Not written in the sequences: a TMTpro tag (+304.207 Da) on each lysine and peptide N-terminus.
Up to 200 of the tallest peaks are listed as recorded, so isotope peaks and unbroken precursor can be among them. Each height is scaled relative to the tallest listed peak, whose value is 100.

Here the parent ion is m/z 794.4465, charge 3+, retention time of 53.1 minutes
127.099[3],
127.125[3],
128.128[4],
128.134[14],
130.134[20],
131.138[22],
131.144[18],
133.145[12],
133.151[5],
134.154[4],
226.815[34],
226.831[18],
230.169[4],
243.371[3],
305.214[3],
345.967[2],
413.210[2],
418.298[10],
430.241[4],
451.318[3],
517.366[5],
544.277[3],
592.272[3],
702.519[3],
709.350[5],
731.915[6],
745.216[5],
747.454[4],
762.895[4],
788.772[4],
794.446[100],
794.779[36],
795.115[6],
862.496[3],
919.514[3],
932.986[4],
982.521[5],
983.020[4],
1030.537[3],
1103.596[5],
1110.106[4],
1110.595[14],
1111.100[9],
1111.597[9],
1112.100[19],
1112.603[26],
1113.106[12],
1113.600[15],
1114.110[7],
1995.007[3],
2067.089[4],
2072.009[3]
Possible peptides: {"IVTEGDKSSVVNNPTGR": "99%"}
Mods: only the fixed ones
Chemical formula: C89[13C]14H175N25[15N]4O34
Precursor mass error: -1.3 ppm
Explained intensity: 57%
Bonds covered: 6 of 16
Neutral mass: 2380.318 Da
Interpreted peaks: 127.125 is reporter ion | 128.128 is reporter ion | 128.134 is reporter ion | 130.134 is reporter ion | 131.138 is reporter ion | 131.144 is reporter ion | 133.145 is reporter ion | 133.151 is reporter ion | 134.154 is reporter ion | 305.214 is cleaved tag | 413.210 is y4-NH3 | 418.298 is b1 | 430.241 is y4 | 517.366 is b2 | 544.277 is y5 | 731.915 is y11++ | 747.454 is b4 | 788.772 is p-NH3+++ | 794.446 is p+++ | 794.779 is p+++ iso1 | 795.115 is p+++ iso2 | 932.986 is y15++ | 982.521 is y16++ | 983.020 is y16++ iso1

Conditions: For digestion, trypsin was used. Tandem mass spectra were obtained on Orbitrap Fusion Lumos.